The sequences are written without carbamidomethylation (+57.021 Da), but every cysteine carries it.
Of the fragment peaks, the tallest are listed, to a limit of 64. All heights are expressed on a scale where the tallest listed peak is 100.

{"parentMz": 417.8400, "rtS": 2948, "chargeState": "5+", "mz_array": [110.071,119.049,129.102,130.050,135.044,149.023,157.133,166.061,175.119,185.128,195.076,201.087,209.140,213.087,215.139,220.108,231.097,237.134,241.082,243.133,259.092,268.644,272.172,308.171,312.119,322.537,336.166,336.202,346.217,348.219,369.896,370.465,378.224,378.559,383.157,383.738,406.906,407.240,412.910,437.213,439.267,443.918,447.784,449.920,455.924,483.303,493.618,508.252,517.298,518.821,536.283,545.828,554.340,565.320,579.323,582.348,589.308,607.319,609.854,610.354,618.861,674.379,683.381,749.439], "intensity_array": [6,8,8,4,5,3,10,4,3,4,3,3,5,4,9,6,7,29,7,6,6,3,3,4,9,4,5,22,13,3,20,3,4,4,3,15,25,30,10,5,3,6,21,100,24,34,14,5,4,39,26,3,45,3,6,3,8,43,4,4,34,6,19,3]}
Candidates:
#1 VHVAEALEEAAAKALGPRPR (confidence 90%)
Mods: none
Monoisotopic mass: 2084.1491 Da
Error: +7.0 ppm
Share of listed intensity explained: 73%
Cleavages seen: 16 of 19
Source protein: DNA-binding protein REPIN1 (REPIN1, Q9BWE0)
Position in protein: 198-217
Observed mass: 2084.164 Da
Order not shown by the fragments: V1-H2, G16-R18
What each peak is: Imm-H 110.071, internal-AL-CO 157.133, y1+ 175.119, internal-AL 185.128, internal-AE 201.087, a2+ 209.140, internal-LE-CO 215.139, internal-EE-CO 231.097, b2+ 237.134, internal-EE-H2O 241.082, internal-LE 243.133, internal-EE 259.092, b5++ 268.644, y2+ 272.172, internal-HVA 308.171, y9+++ 322.537, b3+ 336.202, y10+++ 346.217, y6++ 348.219, y11+++ 369.896, y7++ 383.738, b4+ 407.240, y12+++ 412.910, internal-HVAE 437.213, y8-NH3++ 439.267, y8++ 447.784, y13+++ 455.924, y9++ 483.303, y14+++ 493.618, y15+++ 517.298, y10++ 518.821, b5+ 536.283, y11-NH3++ 545.828, y11++ 554.340, y5-NH3+ 565.320, a6+ 579.323, y5+ 582.348, b6-H2O+ 589.308, b6+ 607.319, y12-H2O++ 609.854, y12-H2O++ isotope 610.354, y12++ 618.861, y13-H2O++ 674.379, y13++ 683.381, y7-NH3+ 749.439

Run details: The sample was prepared from Homo sapiens. Digestion protease: trypsin. Fragmentation type: HCD.